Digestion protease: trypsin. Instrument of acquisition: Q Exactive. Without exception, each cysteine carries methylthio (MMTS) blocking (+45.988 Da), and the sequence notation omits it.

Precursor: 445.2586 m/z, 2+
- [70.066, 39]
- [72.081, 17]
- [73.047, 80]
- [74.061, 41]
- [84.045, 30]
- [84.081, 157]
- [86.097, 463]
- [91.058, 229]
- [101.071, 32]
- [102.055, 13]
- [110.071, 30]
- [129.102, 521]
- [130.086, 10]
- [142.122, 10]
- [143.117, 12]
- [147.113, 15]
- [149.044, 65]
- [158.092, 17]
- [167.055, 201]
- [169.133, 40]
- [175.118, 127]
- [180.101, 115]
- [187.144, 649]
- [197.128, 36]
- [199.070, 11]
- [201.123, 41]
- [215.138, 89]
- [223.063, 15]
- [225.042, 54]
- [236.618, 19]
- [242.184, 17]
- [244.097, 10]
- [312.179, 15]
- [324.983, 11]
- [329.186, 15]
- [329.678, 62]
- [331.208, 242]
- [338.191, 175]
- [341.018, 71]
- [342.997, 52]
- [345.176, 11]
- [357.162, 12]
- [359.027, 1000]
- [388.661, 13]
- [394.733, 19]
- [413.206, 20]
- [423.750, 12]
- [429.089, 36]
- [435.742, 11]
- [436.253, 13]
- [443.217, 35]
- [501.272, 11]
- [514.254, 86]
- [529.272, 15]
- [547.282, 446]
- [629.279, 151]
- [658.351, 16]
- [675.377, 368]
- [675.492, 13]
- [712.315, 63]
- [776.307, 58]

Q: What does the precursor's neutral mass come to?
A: The expression (m/z − 1.00728) × 2 evaluates to 888.503 Da.

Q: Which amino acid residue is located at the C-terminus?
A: Arginine [R].

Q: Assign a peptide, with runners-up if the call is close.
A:
#1 TLKTDGVR 0.98

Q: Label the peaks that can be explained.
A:
72.081 immonium V
74.061 a1
84.081 immonium K-NH3
86.097 immonium L/I
158.092 y1-NH3
175.118 y1
187.144 a2
197.128 b2-H2O
215.138 b2
242.184 internal LK
329.186 y6-H2O++
329.678 y6-NH3++
331.208 y3
338.191 y6++
345.176 internal KTD
394.733 y7++
436.253 parent-H2O++
529.272 y5-H2O
547.282 y5
658.351 y6-NH3
675.377 y6

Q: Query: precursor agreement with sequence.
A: The calculated m/z equals 445.2587; accordingly, the error equals -0.3 ppm.

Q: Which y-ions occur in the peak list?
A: y1, y3, y5, y6 and y7.

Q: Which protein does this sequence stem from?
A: Fatty acid synthase subunit alpha (FAS2, P19097), residues 1630 to 1637.

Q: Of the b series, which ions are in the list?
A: b2.